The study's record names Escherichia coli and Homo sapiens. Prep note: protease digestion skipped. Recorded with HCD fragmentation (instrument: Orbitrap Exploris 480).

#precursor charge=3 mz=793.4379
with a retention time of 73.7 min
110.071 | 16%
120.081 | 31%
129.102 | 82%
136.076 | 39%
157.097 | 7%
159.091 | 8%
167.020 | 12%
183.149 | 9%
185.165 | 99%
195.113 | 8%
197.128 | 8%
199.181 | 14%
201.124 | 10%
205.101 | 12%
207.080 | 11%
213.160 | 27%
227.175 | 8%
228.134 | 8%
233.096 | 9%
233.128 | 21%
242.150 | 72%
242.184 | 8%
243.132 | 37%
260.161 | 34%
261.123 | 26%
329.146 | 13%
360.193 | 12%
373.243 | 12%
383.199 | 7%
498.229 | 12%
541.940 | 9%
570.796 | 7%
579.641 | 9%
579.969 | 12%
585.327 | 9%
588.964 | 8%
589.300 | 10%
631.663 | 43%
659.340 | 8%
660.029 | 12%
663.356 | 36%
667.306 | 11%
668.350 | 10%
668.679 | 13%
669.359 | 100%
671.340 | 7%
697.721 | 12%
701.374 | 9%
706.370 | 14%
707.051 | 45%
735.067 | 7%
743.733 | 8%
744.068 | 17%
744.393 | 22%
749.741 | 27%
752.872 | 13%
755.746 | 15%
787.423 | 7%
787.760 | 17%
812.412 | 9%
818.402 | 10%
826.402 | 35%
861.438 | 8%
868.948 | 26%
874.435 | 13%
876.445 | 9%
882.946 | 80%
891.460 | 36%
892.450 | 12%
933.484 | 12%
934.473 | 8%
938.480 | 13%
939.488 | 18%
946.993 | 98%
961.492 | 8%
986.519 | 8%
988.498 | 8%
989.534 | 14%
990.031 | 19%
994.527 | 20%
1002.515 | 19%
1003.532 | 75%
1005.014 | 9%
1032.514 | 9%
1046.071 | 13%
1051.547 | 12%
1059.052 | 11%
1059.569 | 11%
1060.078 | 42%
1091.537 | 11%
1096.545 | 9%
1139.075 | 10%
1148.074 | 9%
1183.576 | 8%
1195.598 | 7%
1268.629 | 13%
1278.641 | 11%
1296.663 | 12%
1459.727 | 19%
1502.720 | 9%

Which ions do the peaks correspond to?
mz,ion
260.161,y2
373.243,y3
383.199,b3
498.229,b4
826.402,b7
570.796,b9 2+
671.340,b11 2+
752.872,b12 2+
882.946,b14 2+
946.993,b15 2+
1003.532,b16 2+
1060.078,b17 2+
242.150,y2-H2O
243.132,y2-NH3
989.534,y16-H2O 2+
990.031,y16-NH3 2+
874.435,b14-NH3 2+
938.480,b15-NH3 2+
994.527,b16-H2O 2+
1051.547,b17-NH3 2+
787.423,p-H2O 3+
787.760,p-NH3 3+
120.081,immonium F
136.076,immonium Y
159.091,immonium W

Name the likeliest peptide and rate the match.
1. PREDRATWKSNYFLKIIQL: secure

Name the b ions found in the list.
b3, b4, b7, b9, b11, b12, b14, b15, b16 and b17.

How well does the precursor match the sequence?
Theoretical m/z = 793.4375, thus error = +0.5 ppm.

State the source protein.
Putative ribosomal protein uL10-like (RPLP0P6, Q8NHW5, Homo sapiens), residues 2 to 20 (not unique: other genes encoding it, 1).